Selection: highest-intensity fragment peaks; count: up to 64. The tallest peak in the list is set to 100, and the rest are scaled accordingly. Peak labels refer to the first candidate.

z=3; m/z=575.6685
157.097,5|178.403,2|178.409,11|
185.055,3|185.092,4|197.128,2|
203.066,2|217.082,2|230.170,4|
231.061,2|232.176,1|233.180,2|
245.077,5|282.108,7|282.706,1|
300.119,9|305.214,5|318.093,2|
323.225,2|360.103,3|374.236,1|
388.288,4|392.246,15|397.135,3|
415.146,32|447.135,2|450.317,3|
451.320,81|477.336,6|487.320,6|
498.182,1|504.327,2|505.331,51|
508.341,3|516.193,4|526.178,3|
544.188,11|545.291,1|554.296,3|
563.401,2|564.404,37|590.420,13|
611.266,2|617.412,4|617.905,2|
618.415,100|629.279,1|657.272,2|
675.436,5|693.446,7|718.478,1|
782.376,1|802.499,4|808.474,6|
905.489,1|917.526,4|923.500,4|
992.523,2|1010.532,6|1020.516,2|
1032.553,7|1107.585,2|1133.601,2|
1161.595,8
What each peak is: y1 +K(tmtpro) at 451.320; y2 +L at 564.404; y2++ at 282.706; y3 +E at 693.446; y4 +D at 808.474; y5 +D at 923.500; y6 +S at 1010.532; y7 +P at 1107.585; y7++ at 554.296; b1 +(tmtpro)-S at 392.246; b2 +L at 505.331; b3 +L at 618.415; b5 +PS at 802.499; b6 +D at 917.526; b7 +D at 1032.553; b8 +E at 1161.595; y3-H2O at 675.436; y5-H2O at 905.489; y6-H2O at 992.523; y7-H2O++ at 545.291; b2-H2O at 487.320; a2 at 477.336; a3 at 590.420; a8 at 1133.601; internal-PS-CO at 157.097; internal-SD-H2O at 185.055; internal-PS at 185.092; internal-SD at 203.066; internal-DE-CO at 217.082; internal-DD at 231.061; internal-DE at 245.077; internal-PSD-H2O at 282.108; internal-PSD at 300.119; internal-SDD at 318.093; internal-DDE at 360.103; internal-PSDD at 415.146; internal-SDDE at 447.135; internal-PSDDE at 544.188; internal-PSDDEL at 657.272; tag ion at 305.214
Candidate sequences: {"(tmtpro)-SLLPSDDELK(tmtpro)": 0.99}
Calculated monoisotopic mass: 1723.9853 Da | Matched intensity: 88% | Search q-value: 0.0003 | From protein: Peptide-N(4)-(N-acetyl-beta-glucosaminyl)asparagine amidase (NGLY1, Q96IV0) | Protein positions: 263-272 | Observed mass: 1723.984 Da | Residues the ladder does not order: none

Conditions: The biological material was derived from Homo sapiens. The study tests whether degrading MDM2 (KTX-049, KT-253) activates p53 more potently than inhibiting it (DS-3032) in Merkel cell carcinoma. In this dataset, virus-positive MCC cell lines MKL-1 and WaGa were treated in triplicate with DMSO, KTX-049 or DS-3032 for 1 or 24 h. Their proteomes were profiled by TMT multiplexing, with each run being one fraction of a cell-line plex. The digest was prepared with trypsin. The measurements used Orbitrap Fusion Lumos as the mass spectrometer and HCD for fragmentation.